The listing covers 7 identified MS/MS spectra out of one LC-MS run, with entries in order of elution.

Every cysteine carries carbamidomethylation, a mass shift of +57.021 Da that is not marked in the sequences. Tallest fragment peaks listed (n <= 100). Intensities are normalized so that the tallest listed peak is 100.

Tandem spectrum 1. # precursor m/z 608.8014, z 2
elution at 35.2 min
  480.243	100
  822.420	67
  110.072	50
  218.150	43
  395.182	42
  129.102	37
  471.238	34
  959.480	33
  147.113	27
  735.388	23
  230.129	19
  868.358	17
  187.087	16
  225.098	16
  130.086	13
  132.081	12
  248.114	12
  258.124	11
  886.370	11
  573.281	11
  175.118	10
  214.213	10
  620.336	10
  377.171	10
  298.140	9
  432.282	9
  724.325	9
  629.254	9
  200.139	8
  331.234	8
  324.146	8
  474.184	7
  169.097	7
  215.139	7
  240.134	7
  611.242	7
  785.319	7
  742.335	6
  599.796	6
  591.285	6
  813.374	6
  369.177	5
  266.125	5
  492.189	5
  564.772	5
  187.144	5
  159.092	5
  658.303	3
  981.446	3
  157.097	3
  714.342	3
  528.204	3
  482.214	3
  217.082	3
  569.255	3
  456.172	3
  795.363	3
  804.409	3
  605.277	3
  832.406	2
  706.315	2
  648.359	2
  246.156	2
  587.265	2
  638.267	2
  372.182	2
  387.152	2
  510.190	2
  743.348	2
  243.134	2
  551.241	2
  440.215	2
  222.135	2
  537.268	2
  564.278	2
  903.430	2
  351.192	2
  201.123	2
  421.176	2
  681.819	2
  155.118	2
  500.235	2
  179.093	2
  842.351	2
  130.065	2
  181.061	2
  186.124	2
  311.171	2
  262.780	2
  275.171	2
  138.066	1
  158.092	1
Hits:
1. AWHSSSETIAK 99%
PTMs: none | Theoretical neutral mass: 1215.5884 Da | Bonds covered: 9 of 10
Peak assignments:
| m/z | ion |
|---|---|
| 147.113 | y1 |
| 218.150 | y2 |
| 331.234 | y3 |
| 432.282 | y4 |
| 648.359 | y6 |
| 735.388 | y7 |
| 822.420 | y8 |
| 959.480 | y9 |
| 480.243 | y9++ |
| 573.281 | y10++ |
| 258.124 | b2 |
| 395.182 | b3 |
| 482.214 | b4 |
| 785.319 | b7 |
| 886.370 | b8 |
| 500.235 | b9++ |
| 129.102 | y1-H2O |
| 130.086 | y1-NH3 |
| 200.139 | y2-H2O |
| 201.123 | y2-NH3 |
| 804.409 | y8-H2O |
| 471.238 | y9-H2O++ |
| 564.278 | y10-H2O++ |
| 564.772 | y10-NH3++ |
| 377.171 | b3-H2O |
| 551.241 | b5-H2O |
| 638.267 | b6-H2O |
| 868.358 | b8-H2O |
| 981.446 | b9-H2O |
| 230.129 | a2 |
| 599.796 | precursor-H2O++ |
| 187.144 | internal TI-CO |
| 215.139 | internal TI |
| 217.082 | internal SE |
| 225.098 | internal HS |
| 324.146 | internal WH |
| 110.072 | H immonium |
| 159.092 | W immonium |

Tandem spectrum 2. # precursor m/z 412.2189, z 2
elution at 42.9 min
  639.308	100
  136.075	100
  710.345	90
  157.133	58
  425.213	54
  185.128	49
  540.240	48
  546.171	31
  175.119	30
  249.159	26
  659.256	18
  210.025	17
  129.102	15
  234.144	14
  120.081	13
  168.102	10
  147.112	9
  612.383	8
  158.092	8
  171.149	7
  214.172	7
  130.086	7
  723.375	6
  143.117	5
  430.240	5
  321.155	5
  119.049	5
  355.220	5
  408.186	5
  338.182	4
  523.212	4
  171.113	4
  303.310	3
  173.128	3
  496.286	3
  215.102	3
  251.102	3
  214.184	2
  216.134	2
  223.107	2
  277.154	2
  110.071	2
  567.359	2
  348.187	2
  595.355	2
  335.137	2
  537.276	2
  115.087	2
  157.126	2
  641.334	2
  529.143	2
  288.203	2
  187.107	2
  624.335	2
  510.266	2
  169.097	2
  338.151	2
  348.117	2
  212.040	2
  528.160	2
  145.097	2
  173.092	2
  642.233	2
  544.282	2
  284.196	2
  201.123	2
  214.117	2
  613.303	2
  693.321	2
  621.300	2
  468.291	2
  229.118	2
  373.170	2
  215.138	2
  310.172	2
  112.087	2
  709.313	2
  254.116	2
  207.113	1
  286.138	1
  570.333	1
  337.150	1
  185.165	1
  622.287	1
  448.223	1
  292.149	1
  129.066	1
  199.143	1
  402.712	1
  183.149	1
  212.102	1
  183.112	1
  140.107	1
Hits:
1. IAVDSYR 99%
PTMs: none | Theoretical neutral mass: 822.4236 Da | Bonds covered: 6 of 6
Peak assignments:
| m/z | ion |
|---|---|
| 175.119 | y1 |
| 338.182 | y2 |
| 425.213 | y3 |
| 540.240 | y4 |
| 639.308 | y5 |
| 710.345 | y6 |
| 185.128 | b2 |
| 284.196 | b3 |
| 158.092 | y1-NH3 |
| 321.155 | y2-NH3 |
| 408.186 | y3-NH3 |
| 523.212 | y4-NH3 |
| 621.300 | y5-H2O |
| 622.287 | y5-NH3 |
| 693.321 | y6-NH3 |
| 157.133 | a2 |
| 143.117 | internal AV-CO |
| 171.113 | internal AV |
| 187.107 | internal VD-CO |
| 215.102 | internal VD |
| 223.107 | internal SY-CO |
| 251.102 | internal SY |
| 286.138 | internal AVD |
| 373.170 | internal AVDS |
| 112.087 | R-NH3 immonium |
| 136.075 | Y immonium |

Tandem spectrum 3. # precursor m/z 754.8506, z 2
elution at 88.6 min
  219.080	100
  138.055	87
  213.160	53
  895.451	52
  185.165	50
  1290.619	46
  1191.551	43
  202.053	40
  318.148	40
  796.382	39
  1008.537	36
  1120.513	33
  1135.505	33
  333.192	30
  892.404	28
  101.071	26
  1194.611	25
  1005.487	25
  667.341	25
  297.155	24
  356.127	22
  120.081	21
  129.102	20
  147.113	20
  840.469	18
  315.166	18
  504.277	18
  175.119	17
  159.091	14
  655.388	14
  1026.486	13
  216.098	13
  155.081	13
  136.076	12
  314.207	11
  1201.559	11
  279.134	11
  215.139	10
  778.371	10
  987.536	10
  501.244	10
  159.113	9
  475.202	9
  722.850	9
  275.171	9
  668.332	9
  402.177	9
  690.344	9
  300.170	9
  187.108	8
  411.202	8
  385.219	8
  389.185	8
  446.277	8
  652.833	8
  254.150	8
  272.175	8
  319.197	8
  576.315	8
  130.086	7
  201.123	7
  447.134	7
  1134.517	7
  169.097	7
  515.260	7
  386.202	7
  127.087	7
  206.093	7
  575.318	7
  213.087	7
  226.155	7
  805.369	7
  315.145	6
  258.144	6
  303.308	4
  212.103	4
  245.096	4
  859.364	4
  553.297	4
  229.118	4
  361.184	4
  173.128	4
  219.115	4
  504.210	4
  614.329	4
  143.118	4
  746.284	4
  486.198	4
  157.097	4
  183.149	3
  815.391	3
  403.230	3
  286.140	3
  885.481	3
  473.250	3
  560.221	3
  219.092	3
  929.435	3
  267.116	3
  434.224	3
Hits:
1. AM[Oxidation]VADLSDDEIWK 99%
PTMs: oxidation on M2 | Theoretical neutral mass: 1507.6865 Da | Bonds covered: 11 of 12
Peak assignments:
| m/z | ion |
|---|---|
| 147.113 | y1 |
| 333.192 | y2 |
| 446.277 | y3 |
| 575.318 | y4 |
| 690.344 | y5 |
| 805.369 | y6 |
| 892.404 | y7 |
| 1005.487 | y8 |
| 1120.513 | y9 |
| 1191.551 | y10 |
| 1290.619 | y11 |
| 219.080 | b2 |
| 318.148 | b3 |
| 389.185 | b4 |
| 504.210 | b5 |
| 129.102 | y1-H2O |
| 130.086 | y1-NH3 |
| 155.081 | b2-CH4SO |
| 254.150 | b3-CH4SO |
| 486.198 | b5-H2O |
| 553.297 | b6-CH4SO |
| 722.850 | precursor-CH4SO++ |
| 286.140 | internal VAD |
| 447.134 | internal SDDE |
| 159.091 | W immonium |

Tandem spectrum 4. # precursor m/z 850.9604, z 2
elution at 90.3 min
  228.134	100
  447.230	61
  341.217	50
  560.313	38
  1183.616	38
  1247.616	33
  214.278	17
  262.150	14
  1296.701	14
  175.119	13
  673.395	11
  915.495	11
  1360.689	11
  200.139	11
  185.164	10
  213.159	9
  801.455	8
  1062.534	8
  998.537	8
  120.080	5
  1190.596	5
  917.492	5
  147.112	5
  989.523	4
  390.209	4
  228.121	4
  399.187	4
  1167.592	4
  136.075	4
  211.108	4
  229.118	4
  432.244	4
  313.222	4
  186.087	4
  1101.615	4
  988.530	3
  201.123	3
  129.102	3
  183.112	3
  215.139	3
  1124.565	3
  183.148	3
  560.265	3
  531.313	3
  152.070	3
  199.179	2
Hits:
1. LNILGQM[Oxidation]NQIIGQSR 99%
PTMs: oxidation on M7 | Theoretical neutral mass: 1699.9039 Da | Bonds covered: 13 of 14
Peak assignments:
| m/z | ion |
|---|---|
| 175.119 | y1 |
| 262.150 | y2 |
| 390.209 | y3 |
| 447.230 | y4 |
| 560.313 | y5 |
| 673.395 | y6 |
| 801.455 | y7 |
| 915.495 | y8 |
| 1062.534 | y9 |
| 1190.596 | y10 |
| 1247.616 | y11 |
| 1360.689 | y12 |
| 228.134 | b2 |
| 341.217 | b3 |
| 998.537 | y9-CH4SO |
| 1183.616 | y11-CH4SO |
| 1296.701 | y12-CH4SO |
| 211.108 | b2-NH3 |
| 1124.565 | b10-NH3 |
| 200.139 | a2 |
| 313.222 | a3 |
| 186.087 | internal GQ |

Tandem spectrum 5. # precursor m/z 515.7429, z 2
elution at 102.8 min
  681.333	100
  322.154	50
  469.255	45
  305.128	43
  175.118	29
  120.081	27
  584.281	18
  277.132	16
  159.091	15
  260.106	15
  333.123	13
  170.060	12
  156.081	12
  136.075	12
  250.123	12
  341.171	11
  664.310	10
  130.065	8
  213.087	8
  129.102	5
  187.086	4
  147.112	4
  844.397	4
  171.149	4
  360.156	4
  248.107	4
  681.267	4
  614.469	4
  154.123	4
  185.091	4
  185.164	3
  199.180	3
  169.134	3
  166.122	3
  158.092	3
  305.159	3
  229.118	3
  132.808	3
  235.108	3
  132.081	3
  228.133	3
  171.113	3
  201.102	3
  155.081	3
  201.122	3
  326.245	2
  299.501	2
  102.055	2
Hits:
1. WYPDFFR 99%
PTMs: none | Theoretical neutral mass: 1029.4709 Da | Bonds covered: 5 of 6
Peak assignments:
| m/z | ion |
|---|---|
| 175.118 | y1 |
| 469.255 | y3 |
| 584.281 | y4 |
| 681.333 | y5 |
| 341.171 | y5++ |
| 844.397 | y6 |
| 158.092 | y1-NH3 |
| 305.159 | y2-NH3 |
| 664.310 | y5-NH3 |
| 322.154 | a2 |
| 185.091 | internal PD-CO |
| 213.087 | internal PD |
| 360.156 | internal PDF |
| 120.081 | F immonium |
| 136.075 | Y immonium |
| 159.091 | W immonium |

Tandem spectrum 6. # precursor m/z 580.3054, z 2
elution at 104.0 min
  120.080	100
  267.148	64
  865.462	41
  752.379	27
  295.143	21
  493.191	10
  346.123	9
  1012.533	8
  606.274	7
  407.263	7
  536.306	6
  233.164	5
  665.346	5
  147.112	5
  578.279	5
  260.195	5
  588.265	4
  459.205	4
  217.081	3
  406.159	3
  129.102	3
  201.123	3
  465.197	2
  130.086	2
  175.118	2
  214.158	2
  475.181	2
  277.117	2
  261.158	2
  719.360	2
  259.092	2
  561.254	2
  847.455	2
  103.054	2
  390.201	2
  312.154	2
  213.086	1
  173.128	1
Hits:
1. FFLSEEFIK 99%
PTMs: none | Theoretical neutral mass: 1158.5961 Da | Bonds covered: 8 of 8 | Protein: Polycystic kidney disease protein 1-like 1 (PKD1L1, A0A2B4SPA5)
Peak assignments:
| m/z | ion |
|---|---|
| 147.112 | y1 |
| 260.195 | y2 |
| 407.263 | y3 |
| 536.306 | y4 |
| 665.346 | y5 |
| 752.379 | y6 |
| 865.462 | y7 |
| 1012.533 | y8 |
| 295.143 | b2 |
| 129.102 | y1-H2O |
| 130.086 | y1-NH3 |
| 847.455 | y7-H2O |
| 267.148 | a2 |
| 173.128 | internal LS-CO |
| 201.123 | internal LS |
| 217.081 | internal SE |
| 233.164 | internal FL-CO |
| 259.092 | internal EE |
| 261.158 | internal FL |
| 277.117 | internal EF |
| 346.123 | internal SEE |
| 390.201 | internal EFI |
| 406.159 | internal EEF |
| 459.205 | internal LSEE |
| 493.191 | internal SEEF |
| 120.080 | F immonium |

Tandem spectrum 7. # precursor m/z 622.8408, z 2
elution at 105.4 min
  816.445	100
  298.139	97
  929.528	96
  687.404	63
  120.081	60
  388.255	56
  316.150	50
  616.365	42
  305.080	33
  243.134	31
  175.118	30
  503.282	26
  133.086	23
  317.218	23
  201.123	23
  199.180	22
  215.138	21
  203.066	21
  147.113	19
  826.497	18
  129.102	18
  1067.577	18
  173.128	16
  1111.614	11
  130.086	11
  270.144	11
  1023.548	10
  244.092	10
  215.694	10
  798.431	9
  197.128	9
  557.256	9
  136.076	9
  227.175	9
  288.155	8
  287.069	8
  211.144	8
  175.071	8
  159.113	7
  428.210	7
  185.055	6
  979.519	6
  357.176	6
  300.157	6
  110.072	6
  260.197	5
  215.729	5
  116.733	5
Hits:
1. DSILEAIDAGIK 99%
PTMs: none | Theoretical neutral mass: 1243.6660 Da | Bonds covered: 10 of 11
Peak assignments:
| m/z | ion |
|---|---|
| 147.113 | y1 |
| 260.197 | y2 |
| 317.218 | y3 |
| 388.255 | y4 |
| 503.282 | y5 |
| 616.365 | y6 |
| 687.404 | y7 |
| 816.445 | y8 |
| 929.528 | y9 |
| 203.066 | b2 |
| 316.150 | b3 |
| 129.102 | y1-H2O |
| 130.086 | y1-NH3 |
| 798.431 | y8-H2O |
| 185.055 | b2-H2O |
| 298.139 | b3-H2O |
| 175.071 | a2 |
| 288.155 | a3 |
| 173.128 | internal SI-CO |
| 199.180 | internal IL-CO |
| 201.123 | internal SI |
| 215.138 | internal LE-CO |
| 227.175 | internal IL |
| 243.134 | internal LE |
| 244.092 | internal DAG |
| 300.157 | internal AID |
| 357.176 | internal IDAG |

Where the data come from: The proteins were cleaved with trypsin. Instrument of acquisition: Q Exactive HF.